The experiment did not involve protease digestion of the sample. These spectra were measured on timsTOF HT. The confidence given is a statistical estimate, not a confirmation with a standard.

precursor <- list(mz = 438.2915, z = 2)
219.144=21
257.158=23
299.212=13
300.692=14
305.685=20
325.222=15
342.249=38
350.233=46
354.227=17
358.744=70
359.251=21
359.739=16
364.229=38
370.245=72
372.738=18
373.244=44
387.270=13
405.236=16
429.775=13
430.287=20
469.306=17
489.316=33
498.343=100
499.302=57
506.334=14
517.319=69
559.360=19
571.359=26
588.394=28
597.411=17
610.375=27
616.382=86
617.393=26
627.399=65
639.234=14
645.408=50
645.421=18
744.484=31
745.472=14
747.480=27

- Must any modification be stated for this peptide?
  No modifications to list.

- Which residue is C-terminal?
  L/I (leucine or isoleucine).

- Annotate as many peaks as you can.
  y4 = 506.33; y7 +GAI = 747.48; b3 +KGA = 257.16; b4 +I = 370.25; b5 +K = 498.34; b6 +F = 645.41; b7 +V = 744.48; b7^2 = 372.74; y4-NH3 = 489.32; b6-H2O = 627.40; b7-NH3^2 = 364.23; a4 = 342.25; prec-NH3^2 = 429.78

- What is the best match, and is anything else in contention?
  KGAIKFVL
Posterior probability: 99%
Close rivals: none close

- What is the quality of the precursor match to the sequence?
  Theoretical m/z 438.2893; mass error +5.0 ppm.

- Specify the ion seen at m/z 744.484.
  For m/z 744.484, the assignment is b7: the first 7 residues (KGAIKFV), charge 1+.